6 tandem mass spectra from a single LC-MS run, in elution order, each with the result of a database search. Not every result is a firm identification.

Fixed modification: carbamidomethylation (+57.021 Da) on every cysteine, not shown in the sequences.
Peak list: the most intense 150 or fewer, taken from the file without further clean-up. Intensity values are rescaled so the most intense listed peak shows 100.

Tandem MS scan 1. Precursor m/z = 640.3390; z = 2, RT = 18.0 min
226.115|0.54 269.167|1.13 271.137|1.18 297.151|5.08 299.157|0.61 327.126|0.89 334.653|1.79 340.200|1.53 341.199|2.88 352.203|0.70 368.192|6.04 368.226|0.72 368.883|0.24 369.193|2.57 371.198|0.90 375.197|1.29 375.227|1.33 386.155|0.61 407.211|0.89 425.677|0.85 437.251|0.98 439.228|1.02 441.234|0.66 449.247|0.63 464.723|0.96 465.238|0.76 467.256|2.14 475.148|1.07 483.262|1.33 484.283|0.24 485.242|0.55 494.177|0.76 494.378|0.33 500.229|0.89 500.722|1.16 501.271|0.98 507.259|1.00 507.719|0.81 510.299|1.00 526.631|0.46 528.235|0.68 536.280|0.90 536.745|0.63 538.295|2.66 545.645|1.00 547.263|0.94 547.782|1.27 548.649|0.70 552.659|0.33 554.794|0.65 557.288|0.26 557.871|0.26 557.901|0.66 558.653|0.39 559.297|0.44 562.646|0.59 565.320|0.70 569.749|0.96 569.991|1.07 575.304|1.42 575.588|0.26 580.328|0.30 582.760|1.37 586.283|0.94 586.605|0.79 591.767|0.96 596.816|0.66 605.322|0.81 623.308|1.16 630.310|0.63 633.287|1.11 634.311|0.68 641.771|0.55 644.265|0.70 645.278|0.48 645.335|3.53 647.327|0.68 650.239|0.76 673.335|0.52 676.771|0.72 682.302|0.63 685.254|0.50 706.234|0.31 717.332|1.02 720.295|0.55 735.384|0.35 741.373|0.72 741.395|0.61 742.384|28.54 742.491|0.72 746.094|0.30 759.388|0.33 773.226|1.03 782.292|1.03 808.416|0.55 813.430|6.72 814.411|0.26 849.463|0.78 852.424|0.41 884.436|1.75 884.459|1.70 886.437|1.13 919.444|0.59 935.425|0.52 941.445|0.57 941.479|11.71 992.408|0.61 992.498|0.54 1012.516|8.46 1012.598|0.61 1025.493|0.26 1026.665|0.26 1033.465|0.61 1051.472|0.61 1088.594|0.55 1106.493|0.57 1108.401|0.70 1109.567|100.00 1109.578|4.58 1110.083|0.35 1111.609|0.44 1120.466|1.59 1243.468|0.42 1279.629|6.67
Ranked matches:
  AVPAGAAPAAQAQ[Deamidated]R - 90%
  AVPAGAAPAAQ[Deamidated]AQR - 5%
Too few site-determining ions to place the modification firmly.
Explained peaks (top candidate): y3 (375.197), y6 (645.335), y7 (742.384), y8 (813.430), y8++ (407.211), y9 (884.459), y10 (941.479), y11 (1012.516), y12 (1109.567), b6 (467.256), b7 (538.295), b6-H2O (449.247), a7 (510.299), internal PAAQ (368.192), internal PAAQA (439.228), internal PAAQ isotope (369.193)

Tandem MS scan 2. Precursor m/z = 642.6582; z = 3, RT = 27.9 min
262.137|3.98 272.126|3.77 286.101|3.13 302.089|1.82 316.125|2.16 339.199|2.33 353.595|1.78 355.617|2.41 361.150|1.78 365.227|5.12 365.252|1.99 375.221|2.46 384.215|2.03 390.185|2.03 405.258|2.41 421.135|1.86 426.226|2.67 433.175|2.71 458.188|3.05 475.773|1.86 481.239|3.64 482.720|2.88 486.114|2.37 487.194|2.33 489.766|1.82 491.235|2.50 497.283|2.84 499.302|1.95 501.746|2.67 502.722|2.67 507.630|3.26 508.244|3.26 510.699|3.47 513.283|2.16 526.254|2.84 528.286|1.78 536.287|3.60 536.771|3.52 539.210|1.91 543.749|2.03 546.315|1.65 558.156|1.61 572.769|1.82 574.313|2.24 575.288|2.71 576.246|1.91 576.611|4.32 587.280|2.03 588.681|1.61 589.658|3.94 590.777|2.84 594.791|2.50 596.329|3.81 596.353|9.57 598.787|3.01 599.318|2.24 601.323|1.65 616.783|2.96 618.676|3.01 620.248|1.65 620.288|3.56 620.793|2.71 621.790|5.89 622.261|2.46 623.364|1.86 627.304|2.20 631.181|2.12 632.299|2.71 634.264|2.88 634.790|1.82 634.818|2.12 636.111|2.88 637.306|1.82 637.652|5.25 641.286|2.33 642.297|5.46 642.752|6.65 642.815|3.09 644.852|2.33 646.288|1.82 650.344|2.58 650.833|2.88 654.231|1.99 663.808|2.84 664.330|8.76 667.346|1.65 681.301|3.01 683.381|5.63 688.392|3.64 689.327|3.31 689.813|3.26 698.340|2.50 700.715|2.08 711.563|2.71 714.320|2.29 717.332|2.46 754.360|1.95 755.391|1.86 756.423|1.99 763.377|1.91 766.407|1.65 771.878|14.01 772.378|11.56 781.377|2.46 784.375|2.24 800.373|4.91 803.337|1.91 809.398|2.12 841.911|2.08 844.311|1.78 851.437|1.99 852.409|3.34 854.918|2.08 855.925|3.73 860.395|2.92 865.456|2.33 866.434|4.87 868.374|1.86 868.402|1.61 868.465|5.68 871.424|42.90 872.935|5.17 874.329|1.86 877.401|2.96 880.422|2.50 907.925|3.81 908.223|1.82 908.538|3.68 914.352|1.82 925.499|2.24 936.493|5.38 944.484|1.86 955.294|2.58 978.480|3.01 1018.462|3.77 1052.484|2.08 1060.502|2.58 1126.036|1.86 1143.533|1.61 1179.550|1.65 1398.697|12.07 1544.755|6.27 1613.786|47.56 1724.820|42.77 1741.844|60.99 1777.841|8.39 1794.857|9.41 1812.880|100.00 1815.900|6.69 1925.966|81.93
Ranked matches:
  IAQAFRPGHADYAYFAK - 99%
Explained peaks: y4 (528.286), y5 (599.318), y7 (877.401), y11++ (620.288), y12++ (698.340), y13++ (771.878), y14 (1613.786), y15 (1741.844), y15++ (871.424), y16 (1812.880), b9++ (489.766), b12++ (664.330), b13 (1398.697), b14++ (781.377), b15++ (854.918), y15-NH3 (1724.820), y16-H2O (1794.857), b5-H2O (513.283), b7-NH3++ (384.215), p (1925.966), internal HADY (487.194), y11++ isotope (620.793), y13++ isotope (772.378)

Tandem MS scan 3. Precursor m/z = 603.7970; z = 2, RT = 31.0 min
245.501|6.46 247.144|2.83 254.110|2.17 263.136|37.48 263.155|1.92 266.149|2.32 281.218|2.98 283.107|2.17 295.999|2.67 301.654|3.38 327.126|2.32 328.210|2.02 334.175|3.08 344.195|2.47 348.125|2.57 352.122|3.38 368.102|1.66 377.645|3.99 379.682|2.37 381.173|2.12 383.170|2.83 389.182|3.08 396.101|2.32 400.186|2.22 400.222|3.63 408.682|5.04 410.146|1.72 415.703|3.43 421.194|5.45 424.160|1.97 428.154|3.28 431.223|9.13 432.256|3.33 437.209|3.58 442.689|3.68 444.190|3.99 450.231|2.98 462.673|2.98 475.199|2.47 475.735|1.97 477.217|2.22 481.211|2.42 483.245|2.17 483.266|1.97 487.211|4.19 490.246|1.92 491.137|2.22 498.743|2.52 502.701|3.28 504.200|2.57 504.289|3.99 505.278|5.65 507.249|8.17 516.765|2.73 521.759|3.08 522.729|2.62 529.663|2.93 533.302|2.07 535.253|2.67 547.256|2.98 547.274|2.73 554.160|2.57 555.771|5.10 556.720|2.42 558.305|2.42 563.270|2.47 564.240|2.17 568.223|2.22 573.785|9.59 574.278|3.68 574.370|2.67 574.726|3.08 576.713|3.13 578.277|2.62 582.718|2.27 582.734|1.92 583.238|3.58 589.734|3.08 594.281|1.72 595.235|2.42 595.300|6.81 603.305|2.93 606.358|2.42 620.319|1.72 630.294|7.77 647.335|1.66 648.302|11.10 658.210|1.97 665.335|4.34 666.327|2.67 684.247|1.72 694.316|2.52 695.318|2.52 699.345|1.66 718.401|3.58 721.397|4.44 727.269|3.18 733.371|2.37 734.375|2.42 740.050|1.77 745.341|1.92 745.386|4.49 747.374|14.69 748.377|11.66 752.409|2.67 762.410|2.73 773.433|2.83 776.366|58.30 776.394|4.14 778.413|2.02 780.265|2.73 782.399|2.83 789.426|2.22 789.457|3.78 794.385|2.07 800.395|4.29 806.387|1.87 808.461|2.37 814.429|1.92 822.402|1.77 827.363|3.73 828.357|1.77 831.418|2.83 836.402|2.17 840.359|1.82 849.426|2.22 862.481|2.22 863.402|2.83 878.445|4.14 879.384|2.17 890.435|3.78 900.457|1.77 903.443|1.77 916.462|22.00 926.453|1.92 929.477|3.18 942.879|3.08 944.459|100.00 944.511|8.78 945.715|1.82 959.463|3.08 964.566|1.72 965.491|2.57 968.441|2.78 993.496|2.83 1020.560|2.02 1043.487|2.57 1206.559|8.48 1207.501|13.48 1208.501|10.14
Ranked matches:
  RQDFTQPAPF - 98%
Explained peaks: y2 (263.136), y3 (334.175), y4 (431.223), b3 (400.186), b4 (547.256), b5 (648.302), b6 (776.366), b7++ (437.209), b5-H2O (630.294), b6-H2O++ (379.682), internal PAP (266.149)

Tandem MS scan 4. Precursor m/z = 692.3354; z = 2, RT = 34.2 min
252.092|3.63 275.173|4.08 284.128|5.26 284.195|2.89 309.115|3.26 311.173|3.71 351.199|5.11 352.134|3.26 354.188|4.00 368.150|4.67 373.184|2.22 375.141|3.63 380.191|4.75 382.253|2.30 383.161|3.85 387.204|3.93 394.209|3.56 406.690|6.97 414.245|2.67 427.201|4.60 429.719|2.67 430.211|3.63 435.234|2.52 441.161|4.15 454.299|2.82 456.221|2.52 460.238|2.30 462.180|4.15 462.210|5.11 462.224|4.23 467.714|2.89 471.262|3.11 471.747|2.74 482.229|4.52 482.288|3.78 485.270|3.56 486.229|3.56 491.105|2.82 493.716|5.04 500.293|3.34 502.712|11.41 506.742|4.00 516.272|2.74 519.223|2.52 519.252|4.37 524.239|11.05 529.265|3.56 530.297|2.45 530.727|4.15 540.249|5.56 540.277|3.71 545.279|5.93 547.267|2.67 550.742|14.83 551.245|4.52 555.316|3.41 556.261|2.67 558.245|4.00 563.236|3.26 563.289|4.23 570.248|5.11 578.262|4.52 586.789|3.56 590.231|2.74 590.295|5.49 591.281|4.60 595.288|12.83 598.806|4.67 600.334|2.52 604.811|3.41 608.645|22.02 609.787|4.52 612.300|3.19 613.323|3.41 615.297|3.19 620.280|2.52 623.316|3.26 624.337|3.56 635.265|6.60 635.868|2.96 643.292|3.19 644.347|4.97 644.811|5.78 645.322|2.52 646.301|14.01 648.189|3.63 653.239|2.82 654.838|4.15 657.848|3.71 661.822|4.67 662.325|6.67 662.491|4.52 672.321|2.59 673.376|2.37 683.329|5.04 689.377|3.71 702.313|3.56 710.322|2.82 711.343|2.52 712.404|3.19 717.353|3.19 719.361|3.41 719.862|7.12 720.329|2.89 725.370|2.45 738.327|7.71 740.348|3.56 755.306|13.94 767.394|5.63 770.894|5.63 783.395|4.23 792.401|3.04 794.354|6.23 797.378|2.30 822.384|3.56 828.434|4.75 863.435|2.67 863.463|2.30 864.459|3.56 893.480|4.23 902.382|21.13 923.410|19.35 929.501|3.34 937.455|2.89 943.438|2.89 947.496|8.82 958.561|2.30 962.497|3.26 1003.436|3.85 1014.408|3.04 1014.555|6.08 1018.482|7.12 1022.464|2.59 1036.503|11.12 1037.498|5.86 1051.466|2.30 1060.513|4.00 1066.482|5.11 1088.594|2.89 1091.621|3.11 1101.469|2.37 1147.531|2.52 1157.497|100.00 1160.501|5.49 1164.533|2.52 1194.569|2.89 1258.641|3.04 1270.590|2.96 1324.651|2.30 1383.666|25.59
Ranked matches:
  ILGPTFCAAYDR - 99%
Explained peaks: y4 (524.239), y5 (595.288), y6 (755.306), y7 (902.382), y8 (1003.436), y9++ (550.742), y10 (1157.497), y11 (1270.590), b3 (284.195), b5 (482.288), y5-NH3 (578.262), y10-H2O++ (570.248), a5 (454.299), p-H2O++ (683.329), p (1383.666), y9++ isotope (551.245)

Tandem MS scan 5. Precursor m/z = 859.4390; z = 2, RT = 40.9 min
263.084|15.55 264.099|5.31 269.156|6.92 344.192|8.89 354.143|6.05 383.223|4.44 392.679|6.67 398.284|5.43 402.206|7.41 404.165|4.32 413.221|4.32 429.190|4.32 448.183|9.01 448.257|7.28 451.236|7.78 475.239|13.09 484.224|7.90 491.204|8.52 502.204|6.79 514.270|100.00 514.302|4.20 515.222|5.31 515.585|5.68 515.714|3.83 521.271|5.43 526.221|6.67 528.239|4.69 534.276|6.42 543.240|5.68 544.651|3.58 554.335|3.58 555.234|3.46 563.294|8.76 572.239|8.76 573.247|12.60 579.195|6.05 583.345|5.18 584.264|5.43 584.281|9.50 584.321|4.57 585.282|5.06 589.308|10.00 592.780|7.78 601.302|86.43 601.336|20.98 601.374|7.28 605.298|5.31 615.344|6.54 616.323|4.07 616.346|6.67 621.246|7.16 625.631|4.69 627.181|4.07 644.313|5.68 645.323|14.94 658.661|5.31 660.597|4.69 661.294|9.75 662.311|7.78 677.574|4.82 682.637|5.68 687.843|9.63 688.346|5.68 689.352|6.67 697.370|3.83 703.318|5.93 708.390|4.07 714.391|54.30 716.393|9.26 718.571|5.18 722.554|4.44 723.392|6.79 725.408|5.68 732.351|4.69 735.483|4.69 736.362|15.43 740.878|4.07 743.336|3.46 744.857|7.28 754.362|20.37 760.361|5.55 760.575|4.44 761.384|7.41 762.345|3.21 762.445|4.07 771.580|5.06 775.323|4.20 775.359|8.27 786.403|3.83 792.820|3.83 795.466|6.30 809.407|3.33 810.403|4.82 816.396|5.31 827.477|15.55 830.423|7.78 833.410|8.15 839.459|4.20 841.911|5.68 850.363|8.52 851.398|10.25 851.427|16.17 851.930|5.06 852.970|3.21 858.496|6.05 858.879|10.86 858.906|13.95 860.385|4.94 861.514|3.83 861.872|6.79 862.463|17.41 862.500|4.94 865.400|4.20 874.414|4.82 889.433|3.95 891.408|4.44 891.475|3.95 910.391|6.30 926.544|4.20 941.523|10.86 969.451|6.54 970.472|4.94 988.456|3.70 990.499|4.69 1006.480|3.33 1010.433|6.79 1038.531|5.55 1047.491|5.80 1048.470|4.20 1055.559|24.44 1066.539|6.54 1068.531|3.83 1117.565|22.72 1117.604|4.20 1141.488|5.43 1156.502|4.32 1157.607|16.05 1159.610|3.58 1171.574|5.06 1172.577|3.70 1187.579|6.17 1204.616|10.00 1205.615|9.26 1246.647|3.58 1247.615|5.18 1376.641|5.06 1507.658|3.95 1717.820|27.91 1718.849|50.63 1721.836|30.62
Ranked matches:
  VLMMSTNNILSPANGR - 99%
Explained peaks: y5 (514.270), y6 (601.302), y7 (714.391), y8 (827.477), y9 (941.523), y10 (1055.559), y13++ (687.843), b4 (475.239), b8 (891.408), b10 (1117.565), b11 (1204.616), y6-NH3 (584.281), y7-NH3 (697.370), y10-NH3 (1038.531), y14-NH3++ (744.857), b11-NH3 (1187.579), y6-NH3 isotope (585.282), y13++ isotope (688.346), b11 isotope (1205.615)

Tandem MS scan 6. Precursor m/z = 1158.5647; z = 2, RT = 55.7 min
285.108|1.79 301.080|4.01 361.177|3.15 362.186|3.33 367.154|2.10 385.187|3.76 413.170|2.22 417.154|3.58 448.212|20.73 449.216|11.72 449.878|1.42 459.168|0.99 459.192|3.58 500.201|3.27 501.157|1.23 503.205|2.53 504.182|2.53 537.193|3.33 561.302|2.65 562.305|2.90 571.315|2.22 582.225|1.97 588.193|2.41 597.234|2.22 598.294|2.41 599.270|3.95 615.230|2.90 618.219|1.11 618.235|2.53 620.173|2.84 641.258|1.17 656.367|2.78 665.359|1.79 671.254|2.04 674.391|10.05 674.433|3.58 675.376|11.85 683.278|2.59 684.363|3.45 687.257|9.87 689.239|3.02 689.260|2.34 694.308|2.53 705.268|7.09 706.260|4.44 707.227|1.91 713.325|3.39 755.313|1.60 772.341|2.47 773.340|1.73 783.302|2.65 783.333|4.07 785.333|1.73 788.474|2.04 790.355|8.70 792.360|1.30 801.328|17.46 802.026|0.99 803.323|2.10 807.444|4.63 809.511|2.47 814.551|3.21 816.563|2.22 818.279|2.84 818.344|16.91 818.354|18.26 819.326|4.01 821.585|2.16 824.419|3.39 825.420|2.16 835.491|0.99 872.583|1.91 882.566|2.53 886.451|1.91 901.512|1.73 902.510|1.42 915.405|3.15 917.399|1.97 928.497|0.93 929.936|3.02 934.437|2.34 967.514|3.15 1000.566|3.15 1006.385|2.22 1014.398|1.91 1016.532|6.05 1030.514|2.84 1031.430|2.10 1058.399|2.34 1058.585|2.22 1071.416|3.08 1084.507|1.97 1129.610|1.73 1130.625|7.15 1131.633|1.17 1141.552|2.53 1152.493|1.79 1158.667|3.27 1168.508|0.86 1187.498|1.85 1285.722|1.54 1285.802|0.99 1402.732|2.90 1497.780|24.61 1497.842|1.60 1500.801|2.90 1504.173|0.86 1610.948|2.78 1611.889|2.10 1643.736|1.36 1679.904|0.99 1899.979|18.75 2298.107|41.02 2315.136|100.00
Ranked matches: no reliable match

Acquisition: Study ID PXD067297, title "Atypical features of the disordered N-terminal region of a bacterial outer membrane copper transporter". The origin of the sample is Caulobacter vibrioides NA1000. The sample: strain: NA1000; medium: PYE. The peptides result from digestion with trypsin. Instrument for these spectra: timsTOF Pro.